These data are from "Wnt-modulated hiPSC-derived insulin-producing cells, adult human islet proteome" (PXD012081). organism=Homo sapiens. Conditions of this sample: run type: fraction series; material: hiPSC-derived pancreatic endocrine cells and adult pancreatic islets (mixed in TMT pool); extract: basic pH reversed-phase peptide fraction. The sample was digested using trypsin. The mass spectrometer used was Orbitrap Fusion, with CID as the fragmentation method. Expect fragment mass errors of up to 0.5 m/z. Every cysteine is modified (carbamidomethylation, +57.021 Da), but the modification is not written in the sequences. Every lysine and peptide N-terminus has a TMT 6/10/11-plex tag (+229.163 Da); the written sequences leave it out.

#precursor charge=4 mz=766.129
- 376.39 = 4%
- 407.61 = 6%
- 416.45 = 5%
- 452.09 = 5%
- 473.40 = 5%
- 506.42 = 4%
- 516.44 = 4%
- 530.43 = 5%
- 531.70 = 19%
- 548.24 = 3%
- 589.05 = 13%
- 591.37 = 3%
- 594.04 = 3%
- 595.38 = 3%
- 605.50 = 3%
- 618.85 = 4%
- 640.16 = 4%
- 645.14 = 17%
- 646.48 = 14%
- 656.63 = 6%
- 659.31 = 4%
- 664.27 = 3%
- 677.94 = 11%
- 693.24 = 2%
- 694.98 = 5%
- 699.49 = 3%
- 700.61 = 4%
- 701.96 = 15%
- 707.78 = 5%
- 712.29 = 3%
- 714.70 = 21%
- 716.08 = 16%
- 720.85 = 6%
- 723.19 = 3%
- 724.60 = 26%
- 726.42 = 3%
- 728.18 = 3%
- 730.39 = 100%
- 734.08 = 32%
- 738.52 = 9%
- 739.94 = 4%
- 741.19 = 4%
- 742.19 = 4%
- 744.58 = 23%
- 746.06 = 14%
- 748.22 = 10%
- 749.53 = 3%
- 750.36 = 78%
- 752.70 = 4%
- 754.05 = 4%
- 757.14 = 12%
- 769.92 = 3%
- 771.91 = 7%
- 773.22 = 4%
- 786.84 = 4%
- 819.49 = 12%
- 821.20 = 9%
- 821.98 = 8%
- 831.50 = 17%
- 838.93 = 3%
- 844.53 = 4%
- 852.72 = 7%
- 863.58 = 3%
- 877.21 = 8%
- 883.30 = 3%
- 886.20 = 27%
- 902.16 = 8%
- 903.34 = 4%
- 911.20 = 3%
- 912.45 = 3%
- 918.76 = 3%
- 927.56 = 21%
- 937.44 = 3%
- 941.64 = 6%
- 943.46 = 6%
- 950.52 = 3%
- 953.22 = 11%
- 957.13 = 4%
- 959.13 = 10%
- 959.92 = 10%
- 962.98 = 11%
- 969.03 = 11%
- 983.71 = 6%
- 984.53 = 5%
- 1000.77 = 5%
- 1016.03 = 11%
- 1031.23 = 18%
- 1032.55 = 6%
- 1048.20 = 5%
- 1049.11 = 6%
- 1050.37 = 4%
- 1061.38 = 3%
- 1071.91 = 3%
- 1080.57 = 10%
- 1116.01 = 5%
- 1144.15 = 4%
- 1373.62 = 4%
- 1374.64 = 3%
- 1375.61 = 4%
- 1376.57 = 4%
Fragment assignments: 589.05: y_8++ | 771.91: y_11++ | 959.92: y_14++ | 1016.03: y_15++ | 677.94: y_15+++ | 1080.57: y_16++ | 744.58: y_17+++ | 645.14: b_4 | 831.50: b_5 | 1031.23: b_7 | 646.48: y_9++ or b_9++ | 886.20: y_13++ or b_13++
Sequence: GEDNWAELM[Oxidation]EVNHDDKVVTTER - 0.99
Modifications: oxidation on M9 | Formula: C124[13C]8H207N33[15N]2O46S | Matched intensity: 20% | Precursor neutral mass: 3060.487 Da | Order not fixed by the main ion series: G1-N4, M9-V11, N12-D14, D15-R22